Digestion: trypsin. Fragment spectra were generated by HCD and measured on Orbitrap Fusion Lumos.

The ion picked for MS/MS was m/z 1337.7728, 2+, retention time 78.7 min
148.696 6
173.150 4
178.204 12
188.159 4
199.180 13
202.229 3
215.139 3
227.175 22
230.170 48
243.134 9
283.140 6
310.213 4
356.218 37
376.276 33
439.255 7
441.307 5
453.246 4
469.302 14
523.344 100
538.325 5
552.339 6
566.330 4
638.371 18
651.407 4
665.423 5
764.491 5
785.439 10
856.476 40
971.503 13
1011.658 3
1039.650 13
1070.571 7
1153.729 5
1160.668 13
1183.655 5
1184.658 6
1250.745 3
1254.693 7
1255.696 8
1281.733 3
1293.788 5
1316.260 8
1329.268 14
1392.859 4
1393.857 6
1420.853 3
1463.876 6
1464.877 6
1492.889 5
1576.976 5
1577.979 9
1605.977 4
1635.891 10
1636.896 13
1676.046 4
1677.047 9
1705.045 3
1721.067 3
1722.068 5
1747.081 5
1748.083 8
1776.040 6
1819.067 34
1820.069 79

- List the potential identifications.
  ILELLTVTRPNAVALVDAFDFK(+229.16), 0.99

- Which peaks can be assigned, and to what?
  a2 199.180 | LT internal 215.139 | b2 227.175 | whole tag 230.170 | LE internal 243.134 | PNA internal 283.140 | b3 356.218 | y1 376.276 | a4 441.307 | PNAVA internal 453.246 | b4 469.302 | y2 523.344 | PNAVAL internal 566.330 | y3 638.371 | b6-H2O 665.423 | b7-H2O 764.491 | y4 785.439 | y5 856.476 | y6 971.503 | a9 1011.658 | b9 1039.650 | y7 1070.571 | y8 1183.655 | y8 isotope 1184.658 | b11 1250.745 | y9 1254.693 | y9 isotope 1255.696 | p-NH3++ 1329.268 | a13 1392.859 | a13 isotope 1393.857 | b13 1420.853 | y13 1635.891 | y13 isotope 1636.896 | b17 1819.067

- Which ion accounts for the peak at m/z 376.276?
  m/z 376.276 is due to y1, that is, the last residue (K), charge 1+.